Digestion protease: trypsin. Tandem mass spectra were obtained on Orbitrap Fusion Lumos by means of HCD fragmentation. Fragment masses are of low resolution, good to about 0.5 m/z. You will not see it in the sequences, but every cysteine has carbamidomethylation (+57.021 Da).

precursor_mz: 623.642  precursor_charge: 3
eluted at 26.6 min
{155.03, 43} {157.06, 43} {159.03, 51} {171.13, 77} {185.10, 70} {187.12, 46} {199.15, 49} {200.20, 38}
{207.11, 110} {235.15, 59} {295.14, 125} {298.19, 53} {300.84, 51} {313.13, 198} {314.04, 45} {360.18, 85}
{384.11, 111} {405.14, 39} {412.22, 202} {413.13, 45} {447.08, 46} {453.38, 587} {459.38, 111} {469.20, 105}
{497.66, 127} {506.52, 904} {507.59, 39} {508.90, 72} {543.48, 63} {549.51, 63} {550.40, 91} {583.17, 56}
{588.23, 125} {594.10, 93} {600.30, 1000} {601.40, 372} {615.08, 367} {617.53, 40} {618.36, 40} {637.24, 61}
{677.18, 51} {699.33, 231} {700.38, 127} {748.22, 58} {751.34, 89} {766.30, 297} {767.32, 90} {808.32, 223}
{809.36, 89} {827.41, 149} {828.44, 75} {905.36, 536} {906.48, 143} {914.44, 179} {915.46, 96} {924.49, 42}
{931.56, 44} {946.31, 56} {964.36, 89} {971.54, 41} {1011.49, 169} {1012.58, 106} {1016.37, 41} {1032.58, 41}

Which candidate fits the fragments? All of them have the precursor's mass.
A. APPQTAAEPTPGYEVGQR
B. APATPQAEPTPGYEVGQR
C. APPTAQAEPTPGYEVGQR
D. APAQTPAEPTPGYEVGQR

D, APAQTPAEPTPGYEVGQR. The b and y ions that match come to 12 for A, 12 for B, 12 for C and 14 for D.

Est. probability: 0.99
Peak identities: y1-H2O (157.06); y5++ (295.14); y3 (360.18); y8++ (453.38); b5 (469.20); y5 (588.23); b7 (637.24); b8-H2O (748.22); y6 (751.34); b8 (766.30); b8 isotope (767.32); y7 (808.32); y7 isotope (809.36); y8 (905.36); y8 isotope (906.48); b10 (964.36)